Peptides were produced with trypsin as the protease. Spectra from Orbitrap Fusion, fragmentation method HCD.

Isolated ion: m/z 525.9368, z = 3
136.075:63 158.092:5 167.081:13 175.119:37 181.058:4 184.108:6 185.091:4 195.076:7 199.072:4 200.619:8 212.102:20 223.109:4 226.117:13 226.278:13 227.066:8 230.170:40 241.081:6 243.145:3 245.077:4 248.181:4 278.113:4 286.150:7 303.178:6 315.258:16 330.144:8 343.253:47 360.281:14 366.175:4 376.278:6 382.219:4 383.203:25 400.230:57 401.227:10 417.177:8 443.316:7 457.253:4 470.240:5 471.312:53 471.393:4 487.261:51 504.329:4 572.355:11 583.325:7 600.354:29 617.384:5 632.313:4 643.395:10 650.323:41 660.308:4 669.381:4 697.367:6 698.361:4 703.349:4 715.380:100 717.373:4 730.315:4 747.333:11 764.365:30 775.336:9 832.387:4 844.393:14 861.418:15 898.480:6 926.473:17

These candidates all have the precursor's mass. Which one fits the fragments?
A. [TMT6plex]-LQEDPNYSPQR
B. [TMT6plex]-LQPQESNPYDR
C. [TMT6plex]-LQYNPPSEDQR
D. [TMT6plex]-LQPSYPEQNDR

[TMT6plex]-LQEDPNYSPQR, labeled A.

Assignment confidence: high, 99%
Peak labels: 136.075 = imm. Y | 158.092 = y1-NH3 | 167.081 = int(SP-H2O) | 175.119 = y1 | 184.108 = int(PN-CO) | 185.091 = int(SP) | 200.619 = y3++ | 212.102 = int(PN) | 226.117 = int(PQ) | 227.066 = int(ED-H2O) | 230.170 = cleaved tag | 245.077 = int(ED) | 278.113 = int(NY) | 286.150 = y2-NH3 | 303.178 = y2 | 315.258 = a1 | 343.253 = b1 | 382.219 = y3-H2O | 383.203 = y3-NH3 | 400.230 = y3 | 443.316 = a2 | 471.312 = b2 | 487.261 = y4 | 572.355 = a3 | 583.325 = b3-NH3 | 600.354 = b3 | 632.313 = y5-H2O | 650.323 = y5 | 697.367 = b4-H2O | 715.380 = b4 | 747.333 = y6-NH3 | 764.365 = y6 | 844.393 = y7-NH3 | 861.418 = y7 | 898.480 = a6 | 926.473 = b6